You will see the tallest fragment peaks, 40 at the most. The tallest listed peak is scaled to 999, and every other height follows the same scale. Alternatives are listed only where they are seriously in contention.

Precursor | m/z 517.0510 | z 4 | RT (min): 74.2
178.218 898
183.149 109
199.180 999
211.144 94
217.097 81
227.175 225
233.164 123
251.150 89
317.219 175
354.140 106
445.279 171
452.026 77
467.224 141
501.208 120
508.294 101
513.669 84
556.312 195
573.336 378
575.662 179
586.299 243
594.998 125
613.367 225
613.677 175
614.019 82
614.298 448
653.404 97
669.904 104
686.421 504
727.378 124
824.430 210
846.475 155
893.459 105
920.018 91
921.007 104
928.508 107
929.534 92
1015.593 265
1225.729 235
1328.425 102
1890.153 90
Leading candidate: IIFSEHLPLSK(gg)LQQGIK - confident, 99%
Theoretical neutral mass: 2064.1732 Da
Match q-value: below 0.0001
Source protein: Exosome complex exonuclease RRP44 (DIS3, Q9Y2L1)
Residues: 226-242
Organism: Homo sapiens
Stretches of unproven order: S4-H6, P8-L9, S10-K11, G15-K17
Marked peaks: 183.15 internal-LP-CO, 199.18 a2, 211.14 internal-LP, 227.18 b2, 251.15 internal-HL, 317.22 y3, 354.14 internal-SEH, 445.28 y4, 467.22 internal-SEHL, 501.21 internal-FSEH, 508.29 y8²⁺, 556.31 y5-NH3, 573.34 y5, 613.37 y10²⁺, 613.68 y15³⁺, 653.40 internal-PLSK(gg)L, 669.90 y11²⁺, 686.42 y6, 727.38 b6, 846.48 y14²⁺, 920.02 y15²⁺, 1015.59 y8, 1225.73 y10

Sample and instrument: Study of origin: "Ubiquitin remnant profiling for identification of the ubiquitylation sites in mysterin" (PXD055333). organism=Homo sapiens. Sample details: strain: HEK293T; material: cells; extract: K-ε-GG ubiquitin remnant peptide enrichment. The digestion used trypsin. The mass spectrometer used was Orbitrap Fusion Lumos, with HCD as the fragmentation method.